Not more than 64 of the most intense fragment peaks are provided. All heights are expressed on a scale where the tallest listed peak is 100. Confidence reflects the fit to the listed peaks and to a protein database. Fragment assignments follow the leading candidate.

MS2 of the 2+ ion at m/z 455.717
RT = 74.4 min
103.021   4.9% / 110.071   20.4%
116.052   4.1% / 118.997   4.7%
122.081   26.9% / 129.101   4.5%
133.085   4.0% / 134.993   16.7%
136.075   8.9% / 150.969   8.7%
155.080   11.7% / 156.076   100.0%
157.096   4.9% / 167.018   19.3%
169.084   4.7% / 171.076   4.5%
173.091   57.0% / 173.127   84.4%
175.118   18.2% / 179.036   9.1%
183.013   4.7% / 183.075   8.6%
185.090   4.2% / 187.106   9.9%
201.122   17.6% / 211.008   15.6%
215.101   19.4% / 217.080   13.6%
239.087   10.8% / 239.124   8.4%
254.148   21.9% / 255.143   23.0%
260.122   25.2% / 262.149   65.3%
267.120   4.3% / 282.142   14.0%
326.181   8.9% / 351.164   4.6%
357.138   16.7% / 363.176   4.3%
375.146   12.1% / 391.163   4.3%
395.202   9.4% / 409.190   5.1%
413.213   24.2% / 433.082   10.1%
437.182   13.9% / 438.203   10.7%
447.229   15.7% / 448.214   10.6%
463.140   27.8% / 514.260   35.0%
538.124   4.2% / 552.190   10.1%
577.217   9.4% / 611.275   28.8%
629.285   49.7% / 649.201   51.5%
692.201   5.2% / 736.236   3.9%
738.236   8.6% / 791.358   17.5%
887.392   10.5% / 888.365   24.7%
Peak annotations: y1 +H (156.076) | y2 +V (255.143) | y3 +A (326.181) | y4 +S (413.213) | y5 +T (514.260) | y6 +D (629.285) | b2 +(-17.03)-QA (183.075) | b3 +V (282.142) | y4-H2O (395.202) | y6-H2O (611.275) | a2 (155.080) | a3 (254.148) | internal TSA (260.122) | internal DTSA (375.146) | immonium H (110.071)
Matches: {"(-17.03)-QAVDTSAVH": "near certain"}
Elemental formula: C38H59N11O15
Intensity explained: 35%
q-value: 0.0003
Source protein: Multidrug resistance protein VceB (VC_1411, Q9KS49)
Position in protein: 503-511
Species: Vibrio cholerae
Residues whose order the peaks leave open: Q1-A2

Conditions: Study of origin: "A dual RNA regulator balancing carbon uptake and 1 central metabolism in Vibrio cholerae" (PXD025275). Organism(s): Vibrio cholerae O1 biovar El Tor str. N16961. Experimental condition: material: cell lysate immunoprecipitate; genotype: wild type with empty vector control; treatment: anti-FLAG pull-down; medium: LB; time: mid-log phase. Digestion was done with trypsin. Setup: Q Exactive Plus, HCD.